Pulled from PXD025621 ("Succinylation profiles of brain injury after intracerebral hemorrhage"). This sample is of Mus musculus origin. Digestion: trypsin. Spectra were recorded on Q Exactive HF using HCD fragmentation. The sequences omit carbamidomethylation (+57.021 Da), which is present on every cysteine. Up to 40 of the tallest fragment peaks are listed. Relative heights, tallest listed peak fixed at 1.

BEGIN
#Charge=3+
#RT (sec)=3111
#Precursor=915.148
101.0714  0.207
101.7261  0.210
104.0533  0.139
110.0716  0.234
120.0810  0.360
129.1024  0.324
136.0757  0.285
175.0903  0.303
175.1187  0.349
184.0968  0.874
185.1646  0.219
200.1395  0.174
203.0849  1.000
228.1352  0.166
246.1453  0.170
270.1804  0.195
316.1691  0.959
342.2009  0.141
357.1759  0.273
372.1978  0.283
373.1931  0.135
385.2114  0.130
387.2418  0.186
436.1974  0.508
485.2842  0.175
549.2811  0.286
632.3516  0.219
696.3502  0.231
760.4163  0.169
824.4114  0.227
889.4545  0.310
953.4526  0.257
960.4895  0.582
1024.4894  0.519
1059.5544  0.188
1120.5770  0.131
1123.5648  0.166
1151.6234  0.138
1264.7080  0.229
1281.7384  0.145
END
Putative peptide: MALVGLGVSHSVLK(+100.02)QVAEQFLNM(+15.99)R, 99%
PTMs: succinylation on K14 and oxidation on M23
Formula: C120H199N33O36S2
Calculated mass: 2742.4197 Da
Taxon: Mus musculus
Precursor neutral mass: 2742.422 Da
Order taken from the database: M1-A2, V4-V12, K14-Q15, N22-M23
Peak labels: 101.0714 Imm-Q, 104.0533 Imm-M, 110.0716 Imm-H, 120.0810 Imm-F, 175.0903 a2, 175.1187 y1, 200.1395 QV-CO internal, 203.0849 b2, 228.1352 QV internal, 270.1804 LVG internal, 316.1691 b3, 342.2009 LK(+100.02) internal, 357.1759 K(+100.02)Q internal, 372.1978 y3-CH4SO, 436.1974 y3, 485.2842 y4-CH4SO, 549.2811 y4, 632.3516 y5-CH4SO, 696.3502 y5, 824.4114 y6, 889.4545 y7-CH4SO, 953.4526 y7, 960.4895 y8-CH4SO, 1024.4894 y8, 1059.5544 y9-CH4SO, 1123.5648 y9, 1151.6234 b12, 1264.7080 b13